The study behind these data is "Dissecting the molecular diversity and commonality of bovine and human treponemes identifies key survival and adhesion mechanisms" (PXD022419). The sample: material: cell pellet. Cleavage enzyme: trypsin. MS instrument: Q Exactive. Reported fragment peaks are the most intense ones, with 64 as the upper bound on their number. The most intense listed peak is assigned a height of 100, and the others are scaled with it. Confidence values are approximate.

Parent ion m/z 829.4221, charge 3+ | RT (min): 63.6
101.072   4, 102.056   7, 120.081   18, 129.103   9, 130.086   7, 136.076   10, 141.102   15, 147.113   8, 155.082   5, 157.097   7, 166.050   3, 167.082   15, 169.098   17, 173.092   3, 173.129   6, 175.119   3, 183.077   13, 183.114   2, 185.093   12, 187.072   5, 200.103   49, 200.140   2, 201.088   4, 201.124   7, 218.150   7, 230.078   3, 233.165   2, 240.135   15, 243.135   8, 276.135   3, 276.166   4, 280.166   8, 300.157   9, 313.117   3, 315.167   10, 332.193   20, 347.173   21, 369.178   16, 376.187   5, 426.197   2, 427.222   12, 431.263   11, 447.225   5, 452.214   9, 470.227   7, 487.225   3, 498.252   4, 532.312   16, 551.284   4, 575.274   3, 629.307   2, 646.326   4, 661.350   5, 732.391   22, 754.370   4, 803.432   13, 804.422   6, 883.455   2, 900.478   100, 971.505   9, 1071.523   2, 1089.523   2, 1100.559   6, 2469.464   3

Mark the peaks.
147.11 -> y1 | 218.15 -> y2 | 332.19 -> y3 | 431.26 -> y4 | 532.31 -> y5 | 661.35 -> y6 | 732.39 -> y7 | 803.43 -> y8 | 900.48 -> y9 | 971.51 -> y10 | 1100.56 -> y11 | 200.10 -> b2 | 347.17 -> b3 | 646.33 -> b6 | 1089.52 -> b10 | 129.10 -> y1-H2O | 130.09 -> y1-NH3 | 200.14 -> y2-H2O | 201.12 -> y2-NH3 | 315.17 -> y3-NH3 | 883.46 -> y9-NH3 | 183.08 -> b2-NH3 | 1071.52 -> b10-H2O | 141.10 -> internal AP-CO | 157.10 -> internal PS-CO | 167.08 -> internal PS-H2O | 169.10 -> internal AP | 173.09 -> internal EA-CO | 185.09 -> internal PS | 187.07 -> internal DA | 201.09 -> internal EA | 230.08 -> internal ND | 240.14 -> internal APA | 243.14 -> internal LE | 276.14 -> internal QF | 300.16 -> internal LDA | 369.18 -> internal EAPA | 376.19 -> internal FLD | 427.22 -> internal PSLE | 447.23 -> internal FLDA | 470.23 -> internal PAAET | 101.07 -> imm Q | 102.06 -> imm E | 120.08 -> imm F

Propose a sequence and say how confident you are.
1) AQFLDALNDTPSLEAPAAETVNAK (confidence 99%)

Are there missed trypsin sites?
None present.

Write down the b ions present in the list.
b2, b3, b6 and b10.

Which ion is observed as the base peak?
m/z 900.478 is assigned as y9, that is, the last 9 residues (PAAETVNAK), charge 1+.